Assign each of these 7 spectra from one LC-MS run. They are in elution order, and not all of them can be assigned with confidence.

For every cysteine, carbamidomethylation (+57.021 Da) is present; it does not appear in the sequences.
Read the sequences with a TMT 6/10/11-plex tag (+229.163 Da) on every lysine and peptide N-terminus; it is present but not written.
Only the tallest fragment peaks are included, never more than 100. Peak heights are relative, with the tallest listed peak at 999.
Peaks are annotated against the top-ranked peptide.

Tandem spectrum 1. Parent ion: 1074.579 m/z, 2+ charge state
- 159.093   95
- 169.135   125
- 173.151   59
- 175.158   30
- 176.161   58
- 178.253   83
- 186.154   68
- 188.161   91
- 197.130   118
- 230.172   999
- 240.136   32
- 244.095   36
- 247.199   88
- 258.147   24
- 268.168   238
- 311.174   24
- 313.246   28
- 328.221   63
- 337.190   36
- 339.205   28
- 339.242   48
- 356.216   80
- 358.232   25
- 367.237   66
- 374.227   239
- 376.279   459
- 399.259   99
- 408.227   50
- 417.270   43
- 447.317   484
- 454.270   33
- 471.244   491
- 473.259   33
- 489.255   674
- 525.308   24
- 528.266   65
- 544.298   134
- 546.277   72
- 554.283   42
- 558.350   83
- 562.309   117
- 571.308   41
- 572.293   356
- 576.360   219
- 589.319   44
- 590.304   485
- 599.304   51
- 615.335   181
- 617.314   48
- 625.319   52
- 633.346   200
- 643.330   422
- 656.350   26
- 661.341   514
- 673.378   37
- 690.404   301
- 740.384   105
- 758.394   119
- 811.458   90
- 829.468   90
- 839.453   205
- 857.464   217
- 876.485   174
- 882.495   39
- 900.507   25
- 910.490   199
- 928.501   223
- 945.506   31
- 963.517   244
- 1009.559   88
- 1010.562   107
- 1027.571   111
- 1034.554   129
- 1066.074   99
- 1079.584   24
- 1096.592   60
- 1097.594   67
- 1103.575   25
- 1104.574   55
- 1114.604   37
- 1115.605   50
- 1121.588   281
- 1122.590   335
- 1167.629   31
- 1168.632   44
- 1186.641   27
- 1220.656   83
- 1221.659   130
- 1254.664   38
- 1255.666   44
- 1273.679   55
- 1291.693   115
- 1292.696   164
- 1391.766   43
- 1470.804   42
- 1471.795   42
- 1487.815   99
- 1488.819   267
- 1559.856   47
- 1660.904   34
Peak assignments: nothing assigned
Peptide call: unassigned

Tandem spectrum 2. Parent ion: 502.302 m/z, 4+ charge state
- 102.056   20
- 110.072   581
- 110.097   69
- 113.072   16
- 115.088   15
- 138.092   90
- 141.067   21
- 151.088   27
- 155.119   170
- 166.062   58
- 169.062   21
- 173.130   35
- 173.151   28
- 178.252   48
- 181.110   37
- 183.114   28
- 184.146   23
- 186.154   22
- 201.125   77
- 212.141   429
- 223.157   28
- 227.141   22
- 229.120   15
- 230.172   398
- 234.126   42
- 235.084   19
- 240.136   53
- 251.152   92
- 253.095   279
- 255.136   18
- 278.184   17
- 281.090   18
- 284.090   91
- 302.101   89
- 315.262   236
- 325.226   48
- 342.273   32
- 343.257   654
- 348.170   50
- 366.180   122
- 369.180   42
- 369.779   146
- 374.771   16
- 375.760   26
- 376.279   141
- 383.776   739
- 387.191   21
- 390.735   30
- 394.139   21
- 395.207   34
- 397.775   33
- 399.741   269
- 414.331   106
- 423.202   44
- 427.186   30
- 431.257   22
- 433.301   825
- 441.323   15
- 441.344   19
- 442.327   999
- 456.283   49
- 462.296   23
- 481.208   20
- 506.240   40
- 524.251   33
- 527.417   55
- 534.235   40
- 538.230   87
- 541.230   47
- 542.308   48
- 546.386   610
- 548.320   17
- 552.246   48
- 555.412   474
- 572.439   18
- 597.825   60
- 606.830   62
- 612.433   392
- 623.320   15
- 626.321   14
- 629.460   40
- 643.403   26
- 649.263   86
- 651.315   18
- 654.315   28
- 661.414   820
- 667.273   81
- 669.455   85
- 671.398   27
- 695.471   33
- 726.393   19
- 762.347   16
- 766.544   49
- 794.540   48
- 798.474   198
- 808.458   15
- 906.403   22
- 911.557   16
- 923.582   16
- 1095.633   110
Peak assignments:
- y1, 376.279
- y2, 433.301
- y3, 546.386
- y4, 661.414
- y5, 798.474
- y5^2, 399.741
- y6, 911.557
- y6^2, 456.283
- y8^2, 542.308
- y9^2, 606.830
- y12^2, 726.393
- b1, 343.257
- b2, 442.327
- b3, 555.412
- b4, 612.433
- b5, 695.471
- b6, 794.540
- b7, 923.582
- b9, 1095.633
- y4-18, 643.403
- y5-18^2, 390.735
- y9-18^2, 597.825
- a1, 315.262
- a2, 414.331
- a3, 527.417
- a6, 766.544
- internal GT(-h2o)-28, 113.072
- internal GT(-h2o), 141.067
- internal T(-h2o)V-28, 155.119
- internal T(-h2o)V, 183.114
- internal VE-28, 201.125
- internal IH-28, 223.157
- internal VE, 229.120
- internal GT(-h2o)V, 240.136
- internal IH, 251.152
- internal HD, 253.095
- internal EGD-18, 284.090
- internal EGD, 302.101
- internal DIH, 366.180
- internal GT(-h2o)VE, 369.180
- internal GDIH, 423.202
- internal DIHD, 481.208
- immonium E, 102.056
- immonium H, 110.072
- tag ion, 230.172
Peptide call: IVLGT(-h2o)VEGDIHDIGK, possible; else IVLGT(-h2o)VEGDLHDIGK, unlikely; else IVLGTVE(-h2o)GDIHDIGK, unlikely

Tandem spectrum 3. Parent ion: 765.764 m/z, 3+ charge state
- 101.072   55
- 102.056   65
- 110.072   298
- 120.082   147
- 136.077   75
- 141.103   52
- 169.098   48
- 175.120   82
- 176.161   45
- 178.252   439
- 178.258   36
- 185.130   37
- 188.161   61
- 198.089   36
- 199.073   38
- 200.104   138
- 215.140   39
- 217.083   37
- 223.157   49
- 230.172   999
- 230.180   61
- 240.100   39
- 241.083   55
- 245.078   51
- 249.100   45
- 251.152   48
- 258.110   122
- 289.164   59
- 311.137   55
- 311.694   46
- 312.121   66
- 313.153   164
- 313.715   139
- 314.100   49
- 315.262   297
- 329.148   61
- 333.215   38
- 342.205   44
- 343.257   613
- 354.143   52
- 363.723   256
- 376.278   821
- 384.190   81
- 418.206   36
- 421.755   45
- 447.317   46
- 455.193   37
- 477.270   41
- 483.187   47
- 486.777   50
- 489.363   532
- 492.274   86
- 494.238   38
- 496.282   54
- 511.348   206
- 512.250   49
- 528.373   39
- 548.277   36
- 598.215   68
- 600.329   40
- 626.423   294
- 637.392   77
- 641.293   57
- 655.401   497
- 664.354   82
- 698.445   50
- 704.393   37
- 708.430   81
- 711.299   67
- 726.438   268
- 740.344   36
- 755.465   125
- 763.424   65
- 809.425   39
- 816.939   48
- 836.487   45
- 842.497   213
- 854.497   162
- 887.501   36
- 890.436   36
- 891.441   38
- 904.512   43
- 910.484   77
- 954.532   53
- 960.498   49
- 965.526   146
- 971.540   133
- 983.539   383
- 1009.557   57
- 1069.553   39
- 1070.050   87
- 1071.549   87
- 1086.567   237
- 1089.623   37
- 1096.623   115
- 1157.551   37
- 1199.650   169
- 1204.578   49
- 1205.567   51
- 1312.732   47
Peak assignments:
- y1, 376.278
- y2, 489.363
- y3, 626.423
- y3^2, 313.715
- y4, 755.465
- y5, 842.497
- y5^2, 421.755
- y6, 971.540
- y7, 1086.567
- y8, 1199.650
- y8^2, 600.329
- y9, 1312.732
- b1, 343.257
- b4, 655.401
- b5, 726.438
- b6, 854.497
- b7, 983.539
- b8, 1096.623
- b15^2, 960.498
- y6-18^2, 477.270
- b4-18, 637.392
- b5-18, 708.430
- b6-18, 836.487
- b7-18, 965.526
- a1, 315.262
- a5, 698.445
- internal ES-18, 199.073
- internal AQ, 200.104
- internal ES, 217.083
- internal HI-28, 223.157
- internal QE-18, 240.100
- internal DE, 245.078
- internal HI, 251.152
- internal QE, 258.110
- internal AQE-18, 311.137
- internal P(ox)AQ, 313.153
- internal AQE, 329.148
- internal ILD, 342.205
- internal SEH, 354.143
- internal P(ox)AQA, 384.190
- internal ESEH, 483.187
- internal P(ox)AQAQ, 512.250
- internal P(ox)AQAQE, 641.293
- immonium Q, 101.072
- immonium E, 102.056
- immonium H, 110.072
- tag ion, 230.172
Peptide call: LP(ox)AQAQEILDESEHIK, unlikely

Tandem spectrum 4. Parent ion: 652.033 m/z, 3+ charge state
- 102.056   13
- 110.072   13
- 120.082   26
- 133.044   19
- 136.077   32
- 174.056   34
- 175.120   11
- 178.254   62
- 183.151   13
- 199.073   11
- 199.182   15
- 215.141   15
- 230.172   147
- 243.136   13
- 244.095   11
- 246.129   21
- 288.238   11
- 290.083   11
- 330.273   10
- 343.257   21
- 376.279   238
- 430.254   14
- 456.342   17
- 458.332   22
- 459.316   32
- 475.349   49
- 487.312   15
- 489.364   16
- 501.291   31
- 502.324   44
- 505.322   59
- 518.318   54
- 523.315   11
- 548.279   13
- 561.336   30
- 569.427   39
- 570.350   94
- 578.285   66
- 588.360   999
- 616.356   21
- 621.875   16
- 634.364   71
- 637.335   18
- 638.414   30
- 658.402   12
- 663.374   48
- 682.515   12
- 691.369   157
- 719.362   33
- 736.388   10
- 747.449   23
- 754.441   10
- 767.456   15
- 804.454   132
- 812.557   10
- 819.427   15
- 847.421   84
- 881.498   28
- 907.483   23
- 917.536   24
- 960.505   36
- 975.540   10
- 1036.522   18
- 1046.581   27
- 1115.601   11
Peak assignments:
- y1, 376.279
- y2, 475.349
- y3, 638.414
- y4, 767.456
- y5, 881.498
- b2, 430.254
- b3, 501.291
- b4, 719.362
- b5, 847.421
- b6, 960.505
- a4, 691.369
- a5, 819.427
- immonium E, 102.056
- immonium Y, 136.077
- tag ion, 230.172
Peptide call: EAAW(diox)QLLNEYVK, probable
Matched intensity: 28%
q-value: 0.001

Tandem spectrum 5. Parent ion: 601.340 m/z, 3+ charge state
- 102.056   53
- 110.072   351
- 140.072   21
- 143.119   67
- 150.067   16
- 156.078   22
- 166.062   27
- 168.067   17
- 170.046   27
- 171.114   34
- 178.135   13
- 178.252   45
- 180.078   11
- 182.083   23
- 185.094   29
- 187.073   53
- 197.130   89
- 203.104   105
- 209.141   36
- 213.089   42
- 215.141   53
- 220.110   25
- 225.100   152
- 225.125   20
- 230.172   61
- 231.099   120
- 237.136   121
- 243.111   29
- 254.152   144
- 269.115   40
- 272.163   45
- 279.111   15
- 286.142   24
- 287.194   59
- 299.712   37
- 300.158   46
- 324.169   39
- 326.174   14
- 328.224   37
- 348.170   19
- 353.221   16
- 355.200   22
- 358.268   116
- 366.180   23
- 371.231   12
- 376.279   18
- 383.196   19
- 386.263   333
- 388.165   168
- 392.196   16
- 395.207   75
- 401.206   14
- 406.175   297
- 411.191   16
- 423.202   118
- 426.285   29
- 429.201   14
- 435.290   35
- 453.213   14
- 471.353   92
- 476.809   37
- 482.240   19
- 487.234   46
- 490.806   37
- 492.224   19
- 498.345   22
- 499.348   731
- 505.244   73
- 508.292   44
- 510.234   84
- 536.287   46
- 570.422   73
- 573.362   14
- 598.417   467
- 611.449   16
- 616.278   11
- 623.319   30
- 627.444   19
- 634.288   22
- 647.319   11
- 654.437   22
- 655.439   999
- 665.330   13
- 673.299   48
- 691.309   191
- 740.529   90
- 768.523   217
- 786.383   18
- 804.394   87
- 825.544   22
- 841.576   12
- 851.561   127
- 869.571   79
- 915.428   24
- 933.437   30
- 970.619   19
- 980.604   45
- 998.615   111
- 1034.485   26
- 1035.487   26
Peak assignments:
- y1, 182.083
- y2, 269.115
- y3, 406.175
- y4, 505.244
- y5, 634.288
- y6, 691.309
- y7, 804.394
- y8, 933.437
- y9, 1034.485
- b1, 287.194
- b2, 386.263
- b3, 499.348
- b4, 598.417
- b5, 655.439
- b6, 768.523
- b7, 869.571
- b8, 998.615
- y3-18, 388.165
- y4-18, 487.234
- y5-18, 616.278
- y6-18, 673.299
- y7-18, 786.383
- y8-18, 915.428
- b7-18, 851.561
- b8-18, 980.604
- a2, 358.268
- a3, 471.353
- a4, 570.422
- a5, 627.444
- a6, 740.529
- a7, 841.576
- a8, 970.619
- internal GL-28, 143.119
- internal GL, 171.114
- internal GE, 187.073
- internal LT-18, 197.130
- internal TE-28, 203.104
- internal VH-28, 209.141
- internal TE-18, 213.089
- internal LT, 215.141
- internal HS, 225.100
- internal TE, 231.099
- internal VH, 237.136
- internal GLT-18, 254.152
- internal GLT, 272.163
- internal GEV, 286.142
- internal EIG, 300.158
- internal VHS, 324.169
- internal EVH-18, 348.170
- internal EVH, 366.180
- internal VGLT, 371.231
- internal GLTE, 401.206
- internal GEVH, 423.202
- internal EIGE, 429.201
- internal EVHS, 453.213
- immonium E, 102.056
- immonium H, 110.072
- tag ion, 230.172
- y9 13C, 1035.487
Peptide call: GVLVGLTEIGEVHSY, confident
Matched intensity: 86%
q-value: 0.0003
Peptide ends: one end was not made by the enzyme

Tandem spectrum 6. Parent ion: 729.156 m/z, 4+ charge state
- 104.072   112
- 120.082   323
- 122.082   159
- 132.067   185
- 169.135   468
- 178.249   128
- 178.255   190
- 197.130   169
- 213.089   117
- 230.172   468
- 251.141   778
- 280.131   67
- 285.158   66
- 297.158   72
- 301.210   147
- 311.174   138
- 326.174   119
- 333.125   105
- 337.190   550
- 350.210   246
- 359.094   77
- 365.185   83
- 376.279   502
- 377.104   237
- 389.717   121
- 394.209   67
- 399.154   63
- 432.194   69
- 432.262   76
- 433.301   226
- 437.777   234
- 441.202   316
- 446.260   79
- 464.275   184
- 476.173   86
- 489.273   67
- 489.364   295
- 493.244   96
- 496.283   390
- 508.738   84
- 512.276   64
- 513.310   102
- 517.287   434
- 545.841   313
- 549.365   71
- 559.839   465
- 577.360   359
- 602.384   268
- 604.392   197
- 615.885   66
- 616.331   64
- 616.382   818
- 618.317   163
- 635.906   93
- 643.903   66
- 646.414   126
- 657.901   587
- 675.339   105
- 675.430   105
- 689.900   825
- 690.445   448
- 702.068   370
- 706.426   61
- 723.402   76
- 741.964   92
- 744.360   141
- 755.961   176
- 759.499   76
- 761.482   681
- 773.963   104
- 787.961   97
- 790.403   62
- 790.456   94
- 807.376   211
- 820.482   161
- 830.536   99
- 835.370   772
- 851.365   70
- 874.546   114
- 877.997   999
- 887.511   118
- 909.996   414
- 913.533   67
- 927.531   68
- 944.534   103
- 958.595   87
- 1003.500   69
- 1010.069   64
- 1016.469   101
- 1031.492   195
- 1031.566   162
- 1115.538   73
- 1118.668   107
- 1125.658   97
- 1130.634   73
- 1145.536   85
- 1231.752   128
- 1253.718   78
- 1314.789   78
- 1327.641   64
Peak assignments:
- y1, 376.279
- y2, 489.364
- y3, 604.392
- y4, 675.430
- y5, 790.456
- y6, 887.511
- y7, 944.534
- y8, 1031.566
- y9, 1130.634
- b1, 301.210
- b2, 464.275
- b3, 577.360
- b4, 690.445
- b5, 761.482
- b9, 1125.658
- b10, 1253.718
- b2-18, 446.260
- a3, 549.365
- tag ion, 230.172
Peptide call: AYILAPN(-nh3)GLQVGQM(ox)VVSGPDADIK, likely

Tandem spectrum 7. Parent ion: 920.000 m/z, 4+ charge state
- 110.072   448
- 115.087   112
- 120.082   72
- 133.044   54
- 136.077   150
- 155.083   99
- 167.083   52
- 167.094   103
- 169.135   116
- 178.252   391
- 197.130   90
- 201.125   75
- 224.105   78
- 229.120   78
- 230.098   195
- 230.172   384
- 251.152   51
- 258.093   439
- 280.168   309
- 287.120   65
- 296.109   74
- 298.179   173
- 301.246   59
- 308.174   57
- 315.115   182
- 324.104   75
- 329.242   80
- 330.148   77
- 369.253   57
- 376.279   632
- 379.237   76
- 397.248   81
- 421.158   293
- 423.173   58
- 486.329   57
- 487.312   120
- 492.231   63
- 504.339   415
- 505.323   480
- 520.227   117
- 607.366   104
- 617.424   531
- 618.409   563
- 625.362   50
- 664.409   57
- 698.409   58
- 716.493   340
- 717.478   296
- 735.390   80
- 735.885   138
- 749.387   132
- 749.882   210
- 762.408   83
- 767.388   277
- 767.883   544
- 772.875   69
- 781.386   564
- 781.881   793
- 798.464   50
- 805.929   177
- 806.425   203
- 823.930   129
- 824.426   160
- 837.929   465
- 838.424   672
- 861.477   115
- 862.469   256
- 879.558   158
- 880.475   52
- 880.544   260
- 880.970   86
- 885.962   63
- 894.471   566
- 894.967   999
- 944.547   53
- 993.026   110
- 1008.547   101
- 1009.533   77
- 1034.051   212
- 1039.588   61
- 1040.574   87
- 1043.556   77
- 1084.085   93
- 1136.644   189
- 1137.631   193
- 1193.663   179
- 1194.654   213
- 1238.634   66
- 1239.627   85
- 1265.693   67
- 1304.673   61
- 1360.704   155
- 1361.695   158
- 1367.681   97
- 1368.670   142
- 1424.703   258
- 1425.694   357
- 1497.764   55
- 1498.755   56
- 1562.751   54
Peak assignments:
- y1, 376.279
- y2, 504.339
- y3, 617.424
- y4, 716.493
- y5, 879.558
- y6, 1039.588
- y7, 1136.644
- y8, 1193.663
- b1, 329.242
- b6, 862.469
- b7, 1009.533
- b9, 1239.627
- b10, 1368.670
- b11, 1425.694
- b12, 1562.751
- b12^2, 781.881
- b13^2, 838.424
- b14^2, 894.967
- b16^2, 993.026
- b17^2, 1043.556
- y2-18, 486.329
- y2-17, 487.312
- b6-64, 798.464
- b10-64, 1304.673
- b11-64, 1361.695
- b12-64, 1498.755
- b12-18^2, 772.875
- b14-18^2, 885.962
- b18-18^2, 1084.085
- a1, 301.246
- internal PVT-18, 280.168
- internal PVT, 298.179
- internal GHL, 308.174
- internal GPC, 315.115
- internal PVTV, 397.248
- internal PCY, 421.158
- internal CYV, 423.173
- internal PCYV, 520.227
- internal PVTVVE, 625.362
- immonium H, 110.072
- immonium F, 120.082
- immonium C(cam), 133.044
- immonium Y, 136.077
- tag ion, 230.172
Peptide call: VGM(ox)TQ(deam)VFTEEGHLIPVTVVEAGPCYVIQK, possible; else VGM(ox)TQVFTEEGHLIPVTVVEAGPCYVIQK isolated at M+1, unlikely

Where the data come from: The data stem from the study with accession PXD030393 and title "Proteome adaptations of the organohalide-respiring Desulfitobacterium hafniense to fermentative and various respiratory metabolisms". Material from Desulfitobacterium hafniense DCB-2 was analysed. Recorded for this sample: strain: DCB-2; material: cells; extract: OFF-Gel peptide fraction; fraction: 02. The proteins underwent trypsin digestion. Instrument = Orbitrap Fusion Lumos; fragmentation = HCD.